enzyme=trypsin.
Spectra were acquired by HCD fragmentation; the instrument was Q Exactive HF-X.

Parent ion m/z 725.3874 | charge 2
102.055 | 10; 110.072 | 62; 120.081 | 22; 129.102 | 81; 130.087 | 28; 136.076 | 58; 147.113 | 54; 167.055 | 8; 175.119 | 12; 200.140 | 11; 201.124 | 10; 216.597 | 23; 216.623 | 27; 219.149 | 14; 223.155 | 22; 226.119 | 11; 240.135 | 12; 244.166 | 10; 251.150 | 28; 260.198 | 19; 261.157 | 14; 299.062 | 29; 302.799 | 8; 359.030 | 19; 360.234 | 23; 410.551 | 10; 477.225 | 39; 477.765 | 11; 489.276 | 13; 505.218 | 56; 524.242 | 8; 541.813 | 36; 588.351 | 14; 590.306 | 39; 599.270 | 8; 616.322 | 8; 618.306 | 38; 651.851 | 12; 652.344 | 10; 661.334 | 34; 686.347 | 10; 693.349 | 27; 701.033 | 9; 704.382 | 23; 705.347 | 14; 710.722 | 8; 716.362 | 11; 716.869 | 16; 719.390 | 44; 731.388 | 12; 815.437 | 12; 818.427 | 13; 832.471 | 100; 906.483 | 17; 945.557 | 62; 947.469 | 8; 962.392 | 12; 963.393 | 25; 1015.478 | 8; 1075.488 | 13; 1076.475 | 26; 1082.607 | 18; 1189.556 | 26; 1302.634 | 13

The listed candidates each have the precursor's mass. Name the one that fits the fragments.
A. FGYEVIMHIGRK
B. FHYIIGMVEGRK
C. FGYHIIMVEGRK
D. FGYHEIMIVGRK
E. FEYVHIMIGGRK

FGYHIIMVEGRK, option C.

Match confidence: 99%
Annotated peaks: 832.471 -> y7; 129.102 -> y1-H2O; 110.072 -> immonium H; 945.557 -> y8; 136.076 -> immonium Y; 505.218 -> b4; 147.113 -> y1; 719.390 -> y6; 590.306 -> a5; 477.225 -> a4; 618.306 -> b5; 541.813 -> y9(2+); 130.087 -> y1-NH3; 251.150 -> int HI; 360.234 -> y3; 223.155 -> int HI-CO; 120.081 -> immonium F; 1082.607 -> y9; 716.869 -> p-NH3(2+); 588.351 -> y5; 489.276 -> y4; 651.851 -> y11(2+); 815.437 -> y7-NH3; 731.388 -> b6; 102.055 -> immonium E; 652.344 -> b11(2+)